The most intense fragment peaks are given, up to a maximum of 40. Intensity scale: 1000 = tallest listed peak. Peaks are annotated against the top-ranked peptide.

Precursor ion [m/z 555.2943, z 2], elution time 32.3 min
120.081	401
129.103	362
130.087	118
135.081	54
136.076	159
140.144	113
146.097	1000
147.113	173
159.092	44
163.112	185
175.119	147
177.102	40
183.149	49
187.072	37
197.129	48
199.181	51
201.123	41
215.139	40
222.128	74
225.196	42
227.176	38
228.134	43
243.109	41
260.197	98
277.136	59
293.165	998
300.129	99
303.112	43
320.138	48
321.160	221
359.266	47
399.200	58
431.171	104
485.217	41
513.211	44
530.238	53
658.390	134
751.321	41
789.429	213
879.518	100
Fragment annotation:
  147.113 y1
  260.197 y2
  359.266 y3
  658.390 y6
  789.429 y7
  321.160 b2
  751.321 b6
  129.103 y1-H2O
  130.087 y1-NH3
  146.097 a1
  293.165 a2
  228.134 internal-QV
  243.109 internal-NQ
  300.129 internal-GNQ
  303.112 internal-MGN
  399.200 internal-GNQV
  431.171 internal-MGNQ
  120.081 F immonium
ID: (+26)-FFMGNQVLK (0.85)
Error: +0.1 ppm
Share of listed intensity explained: 74%
Bond coverage: 5 of 8
Stretches of unproven order: F1-F2, G4-Q6

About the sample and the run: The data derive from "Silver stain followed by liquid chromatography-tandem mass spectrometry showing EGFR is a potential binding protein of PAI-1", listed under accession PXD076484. The biological material was derived from Homo sapiens. The sample: strain: Panc-1; material: pancreatic ductal adenocarcinoma cells; treatment: pull-down with bait Flag-PAI-1; extract: anti-Flag immunoprecipitate. Digestion of the proteins employed trypsin. For these measurements the instrument was Q Exactive Plus and fragmentation was done by HCD.